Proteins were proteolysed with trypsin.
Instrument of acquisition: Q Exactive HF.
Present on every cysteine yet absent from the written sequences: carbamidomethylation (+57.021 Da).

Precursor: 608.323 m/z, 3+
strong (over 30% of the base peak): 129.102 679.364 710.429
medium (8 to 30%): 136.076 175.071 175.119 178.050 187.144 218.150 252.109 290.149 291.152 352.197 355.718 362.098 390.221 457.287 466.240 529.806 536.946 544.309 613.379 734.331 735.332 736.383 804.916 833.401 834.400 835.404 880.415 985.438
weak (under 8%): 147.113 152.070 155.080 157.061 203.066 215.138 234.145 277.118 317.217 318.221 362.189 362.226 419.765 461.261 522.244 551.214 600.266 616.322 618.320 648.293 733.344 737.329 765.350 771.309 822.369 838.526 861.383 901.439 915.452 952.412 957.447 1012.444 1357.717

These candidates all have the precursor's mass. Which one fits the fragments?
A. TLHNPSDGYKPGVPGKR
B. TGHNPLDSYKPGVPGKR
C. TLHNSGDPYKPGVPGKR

Candidate A. Counting the matched b and y ions gives 18 for A, 10 for B and 16 for C.

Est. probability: 0.99
Annotation: Y immonium at 136.08; internal PG at 155.08; internal SD-CO at 175.07; y1 at 175.12; a2 at 187.14; internal SD at 203.07; b2 at 215.14; internal HN at 252.11; b3 at 352.20; y7²⁺ at 355.72; y8²⁺ at 419.77; y4 at 457.29; b4 at 466.24; y10²⁺ at 529.81; y15³⁺ at 536.95; y6 at 613.38; internal PSDGYK at 648.29; y13²⁺ at 679.36; y7 at 710.43; y14²⁺ at 736.38; b7 at 765.35; y15²⁺ at 804.92; b8 at 822.37; y8 at 838.53; a9 at 957.45; b9 at 985.44; y13 at 1357.72